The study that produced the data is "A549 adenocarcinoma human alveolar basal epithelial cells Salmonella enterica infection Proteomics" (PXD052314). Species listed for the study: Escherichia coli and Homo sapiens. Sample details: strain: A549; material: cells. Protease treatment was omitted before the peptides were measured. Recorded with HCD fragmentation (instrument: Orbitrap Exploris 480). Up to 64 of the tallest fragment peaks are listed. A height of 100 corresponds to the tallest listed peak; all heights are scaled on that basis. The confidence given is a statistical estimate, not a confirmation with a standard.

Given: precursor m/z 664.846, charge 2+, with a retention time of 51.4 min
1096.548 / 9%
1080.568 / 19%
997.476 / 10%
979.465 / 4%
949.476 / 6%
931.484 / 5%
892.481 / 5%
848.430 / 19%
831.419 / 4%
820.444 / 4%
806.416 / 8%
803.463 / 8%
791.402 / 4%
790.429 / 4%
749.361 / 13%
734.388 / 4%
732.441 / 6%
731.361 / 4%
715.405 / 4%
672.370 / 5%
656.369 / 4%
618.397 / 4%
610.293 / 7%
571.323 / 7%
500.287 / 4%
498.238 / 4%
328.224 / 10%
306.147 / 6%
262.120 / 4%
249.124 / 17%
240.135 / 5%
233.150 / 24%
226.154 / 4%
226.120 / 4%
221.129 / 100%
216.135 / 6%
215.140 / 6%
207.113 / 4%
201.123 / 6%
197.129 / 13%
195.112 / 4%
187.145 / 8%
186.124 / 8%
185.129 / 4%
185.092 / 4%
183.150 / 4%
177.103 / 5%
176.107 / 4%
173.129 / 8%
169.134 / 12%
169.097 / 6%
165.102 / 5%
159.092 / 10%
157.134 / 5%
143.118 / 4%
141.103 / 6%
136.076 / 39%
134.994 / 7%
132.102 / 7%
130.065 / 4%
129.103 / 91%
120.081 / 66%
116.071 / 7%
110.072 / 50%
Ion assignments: y1 +L (132.102), y2 +T (233.150), y8 (803.463), y11 +GGY (1080.568), b2 +TF (249.124), b3 +G (306.147), b10 (997.476), b11 +V (1096.548), y2-18 (215.140), y7-17 (715.405), b10-18 (979.465), a2 (221.129), int. VT-28 (173.129), int. VT (201.123), int. SK (216.135), int. FGG (262.120), imm(F) (120.081), imm(Y) (136.076)
Peptide: TFGGYANSKAVTL
Confidence: confident, 99%
Runners-up: -
Share of listed intensity explained: 45%
Cleavages seen: 6 of 12
Taxon: Homo sapiens
Stretches of unproven order: T1-F2, G4-Y5, A6-A10